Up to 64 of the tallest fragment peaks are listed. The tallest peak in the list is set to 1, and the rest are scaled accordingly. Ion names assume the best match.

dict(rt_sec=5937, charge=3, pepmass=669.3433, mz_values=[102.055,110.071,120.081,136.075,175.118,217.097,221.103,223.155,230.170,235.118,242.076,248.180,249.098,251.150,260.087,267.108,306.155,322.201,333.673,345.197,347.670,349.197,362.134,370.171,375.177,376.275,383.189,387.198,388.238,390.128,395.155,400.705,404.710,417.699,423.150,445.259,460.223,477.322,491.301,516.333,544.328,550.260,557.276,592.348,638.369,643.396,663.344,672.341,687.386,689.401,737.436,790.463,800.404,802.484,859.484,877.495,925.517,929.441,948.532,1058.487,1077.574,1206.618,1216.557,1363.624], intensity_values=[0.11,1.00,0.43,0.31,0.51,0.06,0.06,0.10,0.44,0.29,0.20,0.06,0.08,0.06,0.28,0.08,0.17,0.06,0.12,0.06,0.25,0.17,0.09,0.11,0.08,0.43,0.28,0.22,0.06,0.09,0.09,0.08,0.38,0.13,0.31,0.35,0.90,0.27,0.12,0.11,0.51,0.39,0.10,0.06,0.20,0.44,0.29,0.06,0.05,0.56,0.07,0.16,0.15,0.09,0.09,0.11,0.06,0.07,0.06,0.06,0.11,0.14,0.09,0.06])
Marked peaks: 175.118 [y1], 387.198 [y3], 550.260 [y4], 663.344 [y5], 800.404 [y6], 400.705 [y6^2], 929.441 [y7], 1058.487 [y8], 1216.557 [y10], 1363.624 [y11], 445.259 [b2], 544.328 [b3], 643.396 [b4], 790.463 [b5], 877.495 [b6], 948.532 [b7], 1077.574 [b8], 1206.618 [b9], 672.341 [b10^2], 370.171 [y3-17], 859.484 [b6-18], 516.333 [a3], 223.155 [int HI-28], 249.098 [int EH-18], 251.150 [int HI], 267.108 [int EH], 102.055 [immonium E], 110.071 [immonium H], 120.081 [immonium F], 136.075 [immonium Y], 230.170 [cleaved tag]
Best candidate: [TMT6plex]-SQVVFSAEEHIYPDR - 0.99
Formula: C87[13C]4H137N22[15N]O28 | Theoretical neutral mass: 2005.0108 Da | Mass error: -1.4 ppm | Matched intensity: 52% | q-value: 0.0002

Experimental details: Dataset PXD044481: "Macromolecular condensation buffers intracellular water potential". Species: Mus musculus. The sample: material: primary lung fibroblasts; tmt channels: control, hypoosmotic, hyperosmotic, low temperature, high temperature (duplicates) mixed in one run. Proteolysis: trypsin. Mass spectrometer: Q Exactive. Fragmentation method: HCD.